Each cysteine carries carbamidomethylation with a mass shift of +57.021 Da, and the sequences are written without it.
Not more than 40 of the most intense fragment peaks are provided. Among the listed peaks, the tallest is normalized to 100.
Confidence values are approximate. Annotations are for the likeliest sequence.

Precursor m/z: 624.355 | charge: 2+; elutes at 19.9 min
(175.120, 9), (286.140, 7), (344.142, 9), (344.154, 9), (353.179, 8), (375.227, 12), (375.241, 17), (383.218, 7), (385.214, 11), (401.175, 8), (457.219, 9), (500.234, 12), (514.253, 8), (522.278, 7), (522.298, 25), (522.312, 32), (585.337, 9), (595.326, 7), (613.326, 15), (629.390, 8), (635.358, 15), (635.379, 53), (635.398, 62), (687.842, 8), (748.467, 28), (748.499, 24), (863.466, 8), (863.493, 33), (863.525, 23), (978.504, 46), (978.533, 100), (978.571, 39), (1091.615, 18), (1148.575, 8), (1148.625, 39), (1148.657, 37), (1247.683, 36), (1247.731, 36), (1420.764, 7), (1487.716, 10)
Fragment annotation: 175.120 = y1, 286.140 = internal GID, 375.241 = y3, 385.214 = b4, 500.234 = b5, 522.298 = y4, 613.326 = b6, 635.379 = y5, 748.467 = y6, 863.493 = y7, 978.533 = y8, 1091.615 = y9, 1148.625 = y10
Proposed peptide: VGIDDILFSIR 0.99
Calculated mass: 1246.6921 Da; Explained intensity: 43%; Bond coverage: 9 of 10; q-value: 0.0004; Protein: Large ribosomal subunit protein uL16 (A0A0K0E7P7); Organism: Strongyloides stercoralis; Order not fixed by the main ion series: S9-I10

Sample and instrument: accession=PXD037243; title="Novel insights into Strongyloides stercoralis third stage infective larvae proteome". Origin (species): Strongyloides stercoralis. The study characterises the proteome of Strongyloides stercoralis infective third-stage larvae (iL3) cultured from the stool of an infected person. Identified proteins were annotated by GO and InterPro terms and screened for low homology and predicted B-cell epitopes to propose serodiagnostic candidates. There is no comparison between conditions. The sample: material: infective third-stage larvae (iL3); time: 3 days agar plate culture; extract: RapiGest SF in TEAB lysate, tryptic digest. The proteins underwent trypsin digestion. Instrument: TripleTOF 5600.